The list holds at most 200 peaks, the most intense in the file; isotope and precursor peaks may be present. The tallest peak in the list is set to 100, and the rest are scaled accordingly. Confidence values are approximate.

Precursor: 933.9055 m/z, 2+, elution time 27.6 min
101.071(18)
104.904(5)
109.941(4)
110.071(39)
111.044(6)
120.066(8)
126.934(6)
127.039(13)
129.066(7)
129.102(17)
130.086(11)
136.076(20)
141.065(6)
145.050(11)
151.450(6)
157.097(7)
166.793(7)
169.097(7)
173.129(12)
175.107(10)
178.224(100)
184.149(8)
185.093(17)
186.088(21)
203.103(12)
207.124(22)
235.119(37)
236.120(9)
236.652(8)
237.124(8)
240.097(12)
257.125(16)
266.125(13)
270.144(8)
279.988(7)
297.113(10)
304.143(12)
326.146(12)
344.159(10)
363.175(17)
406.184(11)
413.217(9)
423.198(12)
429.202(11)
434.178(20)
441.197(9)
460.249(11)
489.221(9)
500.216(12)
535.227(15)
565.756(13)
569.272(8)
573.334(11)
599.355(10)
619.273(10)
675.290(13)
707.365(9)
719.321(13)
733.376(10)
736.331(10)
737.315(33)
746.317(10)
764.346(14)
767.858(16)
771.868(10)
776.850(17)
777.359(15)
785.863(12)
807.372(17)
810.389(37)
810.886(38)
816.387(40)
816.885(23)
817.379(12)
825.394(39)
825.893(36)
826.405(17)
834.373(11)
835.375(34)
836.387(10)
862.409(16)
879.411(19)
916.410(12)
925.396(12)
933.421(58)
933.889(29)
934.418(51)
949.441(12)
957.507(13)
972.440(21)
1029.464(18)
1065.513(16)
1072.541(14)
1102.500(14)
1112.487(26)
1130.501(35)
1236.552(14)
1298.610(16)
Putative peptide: (-17.03)-QQGHTGTAAHGTPAGGGTYD (prob. 0.99)
Mods: cyclisation to pyroglutamate on the N-terminus
Calculated monoisotopic mass: 1865.7929 Da
Precursor error: +1.9 ppm
Backbone bonds with an ion: 10 of 19
Neutral mass: 1865.796 Da
Order not shown by the fragments: Q1-Q2, G3-H4, G6-A8, P13-A14, G15-T18, Y19-D20
Peak identities:
  101.071 immonium Q
  110.071 immonium H
  136.076 immonium Y
  186.088 internal-AGG
  240.097 b2+
  266.125 internal-AHG
  297.113 y2+
  406.184 a4+
  434.178 b4+
  535.227 b5+
  565.756 b12++
  675.290 b7-H2O+
  737.315 y8+
  746.317 b8-H2O+
  764.346 b8+
  776.850 b18-H2O++
  785.863 b18++
  835.375 b9+
  925.396 prec-NH3++
  972.440 b10+
  1029.464 b11+
  1112.487 b12-H2O+
  1130.501 b12+
  1298.610 b14+

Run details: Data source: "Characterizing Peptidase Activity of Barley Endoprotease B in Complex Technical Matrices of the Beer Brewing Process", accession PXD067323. Species in the dataset: Hordeum vulgare subsp. vulgare and Komagataella phaffii. The study characterises the cleavage specificity of recombinant barley endoprotease B, secreted by Komagataella phaffii, in four brewing matrices (raw barley, malt, wort and beer). Matrix extracts were incubated in triplicate with the enzyme or with water as a reference. Released peptides were analysed by peptidomics to derive cleavage motifs and gluten peptide hydrolysis. Proteolytic digestion was not part of the sample preparation. Instrument and fragmentation method: Orbitrap Fusion Lumos, HCD.